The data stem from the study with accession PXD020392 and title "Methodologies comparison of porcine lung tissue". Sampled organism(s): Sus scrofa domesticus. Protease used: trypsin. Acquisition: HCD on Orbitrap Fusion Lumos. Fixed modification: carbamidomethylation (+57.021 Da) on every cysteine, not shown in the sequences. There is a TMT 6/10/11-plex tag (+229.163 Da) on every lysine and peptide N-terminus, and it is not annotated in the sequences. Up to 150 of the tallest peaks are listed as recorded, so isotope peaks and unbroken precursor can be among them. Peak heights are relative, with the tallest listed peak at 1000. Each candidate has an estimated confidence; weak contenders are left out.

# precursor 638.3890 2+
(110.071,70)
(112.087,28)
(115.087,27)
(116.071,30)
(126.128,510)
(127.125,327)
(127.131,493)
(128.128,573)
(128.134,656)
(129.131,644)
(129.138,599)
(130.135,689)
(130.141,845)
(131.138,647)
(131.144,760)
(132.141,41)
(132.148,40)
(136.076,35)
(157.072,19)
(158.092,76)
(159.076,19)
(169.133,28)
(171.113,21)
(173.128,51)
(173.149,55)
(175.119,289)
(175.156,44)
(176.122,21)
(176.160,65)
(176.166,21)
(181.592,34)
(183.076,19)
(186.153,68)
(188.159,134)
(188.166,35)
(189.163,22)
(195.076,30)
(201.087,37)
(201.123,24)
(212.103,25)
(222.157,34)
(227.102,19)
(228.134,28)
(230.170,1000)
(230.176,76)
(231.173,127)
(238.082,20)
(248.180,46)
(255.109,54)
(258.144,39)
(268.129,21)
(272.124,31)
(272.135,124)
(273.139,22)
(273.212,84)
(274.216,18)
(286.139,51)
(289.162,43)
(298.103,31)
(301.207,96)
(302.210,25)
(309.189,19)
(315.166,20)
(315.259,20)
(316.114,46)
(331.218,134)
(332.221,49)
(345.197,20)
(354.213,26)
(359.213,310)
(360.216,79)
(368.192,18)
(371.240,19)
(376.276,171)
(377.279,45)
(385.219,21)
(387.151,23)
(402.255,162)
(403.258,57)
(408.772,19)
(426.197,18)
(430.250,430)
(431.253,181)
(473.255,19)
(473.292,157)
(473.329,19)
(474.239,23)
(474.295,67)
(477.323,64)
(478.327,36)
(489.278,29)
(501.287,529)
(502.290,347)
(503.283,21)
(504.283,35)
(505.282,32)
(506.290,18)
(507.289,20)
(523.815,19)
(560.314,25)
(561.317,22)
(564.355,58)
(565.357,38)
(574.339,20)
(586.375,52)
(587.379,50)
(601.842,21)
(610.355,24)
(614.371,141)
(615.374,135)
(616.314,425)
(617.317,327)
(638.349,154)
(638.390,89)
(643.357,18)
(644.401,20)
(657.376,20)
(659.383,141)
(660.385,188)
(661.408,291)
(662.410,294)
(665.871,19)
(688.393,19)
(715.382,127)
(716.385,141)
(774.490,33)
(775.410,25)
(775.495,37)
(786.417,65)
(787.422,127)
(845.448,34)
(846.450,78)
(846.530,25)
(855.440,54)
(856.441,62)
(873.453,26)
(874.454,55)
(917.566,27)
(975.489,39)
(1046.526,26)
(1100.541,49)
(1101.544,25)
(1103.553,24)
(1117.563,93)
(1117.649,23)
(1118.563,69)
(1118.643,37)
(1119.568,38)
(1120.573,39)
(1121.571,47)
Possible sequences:
1. EAALQGTK - 70%
2. EAALPSTK with an M+1 precursor - 25%
More than one peptide fits the precursor and some of the fragments.
Neutral mass: 1274.763 Da
Peak assignments, taking the likeliest candidate: 230.17 intact tag, 130.14 reporter ion, 131.14 reporter ion, 130.14 reporter ion, 128.13 reporter ion, 131.14 reporter ion, 129.13 reporter ion, 129.14 reporter ion, 128.13 reporter ion, 501.29 b3, 126.13 reporter ion, 127.13 reporter ion, 430.25 b2, 502.29 b3 iso1, 127.13 reporter ion, 359.21 b1, 431.25 b2 iso1, 376.28 y1, 402.26 a2, 473.29 a3, 614.37 b4, 331.22 a1, 231.17 intact tag iso1, 638.39 p^2, 360.22 b1 iso1, 474.30 a3 iso1, 477.32 y2, 403.26 a2 iso1, 586.38 a4, 332.22 a1 iso1, 377.28 y1 iso1, 132.14 reporter ion iso1, 132.15 reporter ion iso1, 775.50 y5, 478.33 y2 iso1, 917.57 y7, 846.53 y6
Apparently also in the isolation window: AEADVASLNR (2+, m/z 637.85): 175.12 y1, 289.16 y2, 489.28 y4, 560.31 y5, 616.31 b4, 659.38 y6, 715.38 b5, 786.42 b6, 845.45 y8, 873.45 b7